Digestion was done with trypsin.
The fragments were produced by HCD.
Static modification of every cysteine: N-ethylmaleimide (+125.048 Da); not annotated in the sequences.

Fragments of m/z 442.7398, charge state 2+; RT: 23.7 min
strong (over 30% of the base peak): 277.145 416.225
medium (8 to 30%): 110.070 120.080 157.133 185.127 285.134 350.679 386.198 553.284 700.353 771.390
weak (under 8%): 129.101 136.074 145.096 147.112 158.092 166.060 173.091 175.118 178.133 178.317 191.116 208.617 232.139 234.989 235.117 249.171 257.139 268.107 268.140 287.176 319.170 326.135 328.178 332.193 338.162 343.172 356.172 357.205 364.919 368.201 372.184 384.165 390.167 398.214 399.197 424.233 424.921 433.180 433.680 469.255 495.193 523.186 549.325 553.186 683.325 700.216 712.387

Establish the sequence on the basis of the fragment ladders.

Neutral mass 883.465 Da (precursor m/z 442.7398, 2+).

Take water plus a proton (19.018) as the start and read the y series from the C-terminus:
y1 175.118: +156.100 = R
y2 232.139: +57.021 = G
y3 319.170: +87.031 = S
y4 416.225: +97.055 = P
y5 553.284: +137.059 = H
y6 700.353: +147.069 = F
y7 771.390: +71.037 = A
From the final y ion to the full peptide (MH+): 113.08 = L/I

The b series is read from the N-terminus and starts from a proton (1.007):
b2 185.127: +184.120 = a gap that could be A + L/I
b3 332.193: +147.066 = F
b4 469.255: +137.062 = H

Matched peptide: IAFHPSGR. Calculated mass: 883.466 Da. The mass differences alone cannot distinguish L from I.

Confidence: 99%
Peak annotations:
| m/z | ion |
|---|---|
| 416.225 | y4 |
| 277.145 | y5^2 |
| 386.198 | y7^2 |
| 700.353 | y6 |
| 553.284 | y5 |
| 110.070 | immonium H |
| 350.679 | y6^2 |
| 285.134 | internal-FH |
| 185.127 | b2 |
| 120.080 | immonium F |
| 771.390 | y7 |
| 157.133 | a2 |
| 257.139 | internal-FH-CO |
| 469.255 | b4 |
| 356.172 | internal-AFH |
| 268.140 | y5-H2O^2 |
| 175.118 | y1 |
| 399.197 | y4-NH3 |
| 398.214 | y4-H2O |
| 319.170 | y3 |
| 232.139 | y2 |
| 235.117 | internal-HP |
| 332.193 | b3 |
| 158.092 | y1-NH3 |
| 683.325 | y6-NH3 |
| 208.617 | y4^2 |